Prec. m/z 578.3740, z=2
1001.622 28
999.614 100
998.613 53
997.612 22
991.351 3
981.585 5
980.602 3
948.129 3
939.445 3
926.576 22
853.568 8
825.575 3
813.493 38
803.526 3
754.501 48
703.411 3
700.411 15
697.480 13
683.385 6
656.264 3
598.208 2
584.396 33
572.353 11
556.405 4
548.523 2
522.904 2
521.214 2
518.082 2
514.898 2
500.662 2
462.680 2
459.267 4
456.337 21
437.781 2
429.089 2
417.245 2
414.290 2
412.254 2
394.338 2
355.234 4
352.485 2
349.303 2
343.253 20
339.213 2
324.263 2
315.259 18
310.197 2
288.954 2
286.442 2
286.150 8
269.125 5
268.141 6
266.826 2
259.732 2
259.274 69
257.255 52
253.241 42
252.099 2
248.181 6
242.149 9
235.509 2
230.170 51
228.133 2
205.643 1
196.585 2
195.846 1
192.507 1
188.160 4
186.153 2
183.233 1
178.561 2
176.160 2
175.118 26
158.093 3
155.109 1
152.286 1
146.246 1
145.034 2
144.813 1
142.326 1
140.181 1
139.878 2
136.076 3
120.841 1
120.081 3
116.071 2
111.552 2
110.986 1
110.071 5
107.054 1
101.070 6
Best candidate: [TMT6plex]-IIQLGVQR [near certain]
Monoisotopic mass: 1154.7338 Da; Mass error: -0.3 ppm; Intensity explained: 39%; Backbone bonds with an ion: 7 of 7; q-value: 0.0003; Protein: 6-phosphofructokinase (MGAL_10B043406, A0A8B6H944); Protein positions: 310-317; Precursor neutral mass: 1154.733 Da; Residues whose order the peaks leave open: none
Interpreted peaks: 230.170: cleaved tag, 754.501: b5, 813.493: y7, 584.396: b3, 175.118: y1, 456.337: b2, 343.253: b1, 315.259: a1, 700.411: y6, 697.480: b4, 572.353: y5, 853.568: b6, 286.150: y2-NH3, 101.070: Imm-Q, 683.385: y6-NH3, 459.267: y4, 355.234: IQL internal, 556.405: a3, 158.093: y1-NH3, 825.575: a6, 412.254: IQLG internal

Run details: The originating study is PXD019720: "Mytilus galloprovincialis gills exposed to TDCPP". The specimen is from Mytilus galloprovincialis. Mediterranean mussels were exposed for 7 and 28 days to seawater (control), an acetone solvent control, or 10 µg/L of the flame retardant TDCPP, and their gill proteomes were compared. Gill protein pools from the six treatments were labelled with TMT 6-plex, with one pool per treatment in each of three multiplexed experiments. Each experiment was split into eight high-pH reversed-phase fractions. Conditions of this sample: run type: fraction series; material: gills; mixed conditions: control, solvent control (acetone) and TDCPP 10 µg/L at 7 and 28 days; extract: high pH reversed-phase peptide fraction; fraction: fraction 8. Protease: trypsin. The mass spectrometer used for acquisition was LTQ Orbitrap Elite.